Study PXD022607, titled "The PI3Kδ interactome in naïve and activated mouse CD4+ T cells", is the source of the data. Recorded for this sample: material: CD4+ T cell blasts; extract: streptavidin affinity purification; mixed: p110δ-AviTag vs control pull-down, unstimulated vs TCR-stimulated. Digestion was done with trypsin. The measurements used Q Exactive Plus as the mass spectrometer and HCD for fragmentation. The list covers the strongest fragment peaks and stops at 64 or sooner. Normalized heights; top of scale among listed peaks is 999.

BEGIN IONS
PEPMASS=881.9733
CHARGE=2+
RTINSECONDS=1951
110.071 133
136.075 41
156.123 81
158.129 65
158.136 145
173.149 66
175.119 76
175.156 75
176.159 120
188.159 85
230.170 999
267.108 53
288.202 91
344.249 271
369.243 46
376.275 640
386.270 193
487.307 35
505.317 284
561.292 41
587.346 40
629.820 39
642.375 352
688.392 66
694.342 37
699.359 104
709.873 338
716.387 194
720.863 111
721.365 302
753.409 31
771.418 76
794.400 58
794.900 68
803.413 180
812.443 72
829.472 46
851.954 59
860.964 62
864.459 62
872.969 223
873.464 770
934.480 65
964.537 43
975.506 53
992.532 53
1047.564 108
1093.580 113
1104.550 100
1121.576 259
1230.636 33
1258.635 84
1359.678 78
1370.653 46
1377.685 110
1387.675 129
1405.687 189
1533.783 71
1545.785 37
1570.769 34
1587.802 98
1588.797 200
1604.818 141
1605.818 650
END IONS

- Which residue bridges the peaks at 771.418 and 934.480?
  The peaks are 163.062 apart, matching tyrosine (Y) with residue mass 163.063.

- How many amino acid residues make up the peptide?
  Number of residues: 11.

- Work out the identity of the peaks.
  376.28: y1
505.32: y2
642.38: y3
771.42: y4
934.48: y5
1047.56: y6
1377.69: y10
386.27: b1
587.35: b4
716.39: b5
829.47: b6
992.53: b7
1121.58: b8
561.29: b8^2
1258.64: b9
629.82: b9^2
1387.68: b10
694.34: b10^2
487.31: y2-H2O
753.41: y4-H2O
1359.68: y10-H2O
699.36: b5-NH3
812.44: b6-NH3
975.51: b7-NH3
1104.55: b8-NH3
1370.65: b10-NH3
688.39: a5
964.54: a7
1093.58: a8
1230.64: a9
872.97: precursor-H2O^2
873.46: precursor-NH3^2
267.11: internal EH
110.07: imm(H)
136.08: imm(Y)
230.17: tag ion

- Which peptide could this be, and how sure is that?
  (+229.16)-RGSGELYEHEK(+229.16), secure, 99%

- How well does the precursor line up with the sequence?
  Compared with the calculated m/z (881.9780), the error amounts to -5.4 ppm.

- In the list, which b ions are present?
  b1, b4, b5, b6, b7, b8, b9 and b10.

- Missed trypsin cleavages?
  The chain stayed uncut after R1, which makes 1.